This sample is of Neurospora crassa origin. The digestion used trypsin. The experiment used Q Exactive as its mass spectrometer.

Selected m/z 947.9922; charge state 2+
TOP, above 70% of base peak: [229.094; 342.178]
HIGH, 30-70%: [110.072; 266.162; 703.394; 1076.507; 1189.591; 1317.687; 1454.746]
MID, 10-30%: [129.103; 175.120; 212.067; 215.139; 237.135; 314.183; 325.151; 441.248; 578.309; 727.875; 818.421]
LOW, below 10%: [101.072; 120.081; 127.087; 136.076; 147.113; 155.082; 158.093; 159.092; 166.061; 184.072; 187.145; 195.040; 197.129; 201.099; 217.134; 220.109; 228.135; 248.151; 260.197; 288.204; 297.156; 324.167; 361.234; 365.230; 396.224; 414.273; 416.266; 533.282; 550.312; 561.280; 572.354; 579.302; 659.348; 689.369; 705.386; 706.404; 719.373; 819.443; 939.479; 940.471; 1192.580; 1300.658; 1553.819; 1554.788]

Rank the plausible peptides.
NNLVHKLEEDMGVQIR (confidence 0.99)

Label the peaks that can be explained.
101.072 = Imm-Q, 110.072 = Imm-H, 158.093 = y1-NH3, 175.120 = y1, 201.099 = a2, 212.067 = b2-NH3, 228.135 = int NL, 229.094 = b2, 237.135 = int VH, 266.162 = int HK, 288.204 = y2, 314.183 = a3, 324.167 = b3-H2O, 325.151 = b3-NH3, 342.178 = b3, 365.230 = int VHK, 416.266 = y3, 441.248 = b4, 550.312 = a5, 561.280 = b5-NH3, 572.354 = y5, 578.309 = b5, 659.348 = y11 2+, 689.369 = b6-NH3, 703.394 = y6, 706.404 = b6, 727.875 = y12 2+, 818.421 = y7, 939.479 = p-NH3 2+, 1076.507 = y9, 1189.591 = y10, 1300.658 = y11-NH3, 1317.687 = y11, 1454.746 = y12, 1553.819 = y13

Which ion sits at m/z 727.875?
m/z 727.875, ion y12 2+, the last 12 residues (HKLEEDMGVQIR), charge 2+.